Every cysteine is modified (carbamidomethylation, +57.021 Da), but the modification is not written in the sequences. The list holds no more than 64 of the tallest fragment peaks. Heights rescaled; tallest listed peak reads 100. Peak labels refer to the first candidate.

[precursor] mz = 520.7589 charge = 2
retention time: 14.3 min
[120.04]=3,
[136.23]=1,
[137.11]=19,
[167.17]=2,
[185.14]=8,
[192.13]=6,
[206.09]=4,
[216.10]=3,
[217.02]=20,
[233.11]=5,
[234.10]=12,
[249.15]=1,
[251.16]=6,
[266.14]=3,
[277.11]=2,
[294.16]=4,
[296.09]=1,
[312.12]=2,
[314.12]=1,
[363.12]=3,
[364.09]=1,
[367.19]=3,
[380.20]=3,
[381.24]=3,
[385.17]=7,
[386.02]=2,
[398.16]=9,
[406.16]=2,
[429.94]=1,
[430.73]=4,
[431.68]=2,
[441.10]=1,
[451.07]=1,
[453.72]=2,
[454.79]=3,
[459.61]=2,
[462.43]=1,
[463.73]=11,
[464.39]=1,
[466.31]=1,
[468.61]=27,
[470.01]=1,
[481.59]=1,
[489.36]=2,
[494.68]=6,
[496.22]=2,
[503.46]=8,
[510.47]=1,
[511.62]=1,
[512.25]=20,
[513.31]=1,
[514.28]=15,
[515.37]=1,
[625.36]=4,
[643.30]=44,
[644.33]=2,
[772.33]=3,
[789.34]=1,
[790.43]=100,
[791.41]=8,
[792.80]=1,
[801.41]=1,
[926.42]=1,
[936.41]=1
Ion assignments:
185.14	y1 +R(+10.01)
385.17	y3 +AE
514.28	y4 +E
643.30	y5 +E
790.43	y6 +F
463.73	y7++ +K(+8.01)
251.16	b2 +NK(+8.01)
398.16	b3 +F
167.17	y1-H2O
367.19	y3-H2O
625.36	y5-H2O
772.33	y6-H2O
454.79	y7-H2O++
233.11	b2-H2O
234.10	b2-NH3
380.20	b3-H2O
381.24	b3-NH3
120.04	F immonium
386.02	y3 isotope
515.37	y4 isotope
644.33	y5 isotope
791.41	y6 isotope
Peptide: NK(+8.01)FEEAER(+10.01) (99%)
Chemical formula: C31[13C]12H67N7[15N]6O16
Monoisotopic mass: 1039.5053 Da
Precursor mass error: -2.0 ppm
Intensity explained: 60%
Backbone bonds with an ion: 6 of 7
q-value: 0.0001
Observed mass: 1039.503 Da
Residues whose order the peaks leave open: A6-E7

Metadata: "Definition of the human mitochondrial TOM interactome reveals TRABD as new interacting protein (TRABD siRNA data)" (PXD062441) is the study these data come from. Organism: Homo sapiens. Sample details: strain: HEK293 Flp-In T-REx; material: whole cell lysate; medium: SILAC DMEM high glucose with 10% dialyzed FBS; time: 72 h after siRNA transfection; silac mix: TRABD siRNA versus non-targeting siRNA. For digestion, trypsin was used. These are HCD spectra acquired on Orbitrap Ascend. Low-resolution MS/MS; allow 0.5 m/z on fragment masses.